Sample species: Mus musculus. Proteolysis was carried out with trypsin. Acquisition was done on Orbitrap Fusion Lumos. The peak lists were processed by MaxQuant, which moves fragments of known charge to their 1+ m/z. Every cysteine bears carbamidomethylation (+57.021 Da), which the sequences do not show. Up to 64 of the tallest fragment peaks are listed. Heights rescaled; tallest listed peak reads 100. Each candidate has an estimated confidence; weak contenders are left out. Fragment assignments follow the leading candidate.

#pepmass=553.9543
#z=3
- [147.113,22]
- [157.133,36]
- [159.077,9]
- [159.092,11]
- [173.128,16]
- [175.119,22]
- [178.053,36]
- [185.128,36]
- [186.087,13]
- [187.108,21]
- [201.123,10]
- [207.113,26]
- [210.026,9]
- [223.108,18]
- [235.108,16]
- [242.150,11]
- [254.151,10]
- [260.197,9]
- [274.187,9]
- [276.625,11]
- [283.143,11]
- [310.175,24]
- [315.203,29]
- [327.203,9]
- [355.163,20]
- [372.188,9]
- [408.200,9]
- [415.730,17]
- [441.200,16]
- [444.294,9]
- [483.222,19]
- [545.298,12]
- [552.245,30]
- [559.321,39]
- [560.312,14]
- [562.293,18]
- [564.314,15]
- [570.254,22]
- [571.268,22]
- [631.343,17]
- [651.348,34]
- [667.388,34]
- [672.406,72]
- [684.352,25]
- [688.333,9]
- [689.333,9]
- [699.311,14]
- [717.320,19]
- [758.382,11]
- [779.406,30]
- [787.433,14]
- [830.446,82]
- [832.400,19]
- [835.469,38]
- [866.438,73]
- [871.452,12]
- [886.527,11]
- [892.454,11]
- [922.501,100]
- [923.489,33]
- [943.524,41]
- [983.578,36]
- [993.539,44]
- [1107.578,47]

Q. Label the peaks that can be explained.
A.
mz,ion
147.11,y1+
260.20,y2+
355.16,b4+
408.20,internal GNHV
415.73,y7++
483.22,b5+
552.25,b6-H2O+
570.25,b6+
667.39,y6+
699.31,b7-H2O+
717.32,b7+
830.45,y7+
943.52,y8+

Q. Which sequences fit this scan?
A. PGAEQSFLYGNHVLK 0.99

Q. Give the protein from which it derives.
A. 60S ribosome subunit biogenesis protein NIP7 homolog (Nip7, Q9CXK8), residues 101 to 115.

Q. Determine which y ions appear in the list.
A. y1, y2, y6, y7 and y8.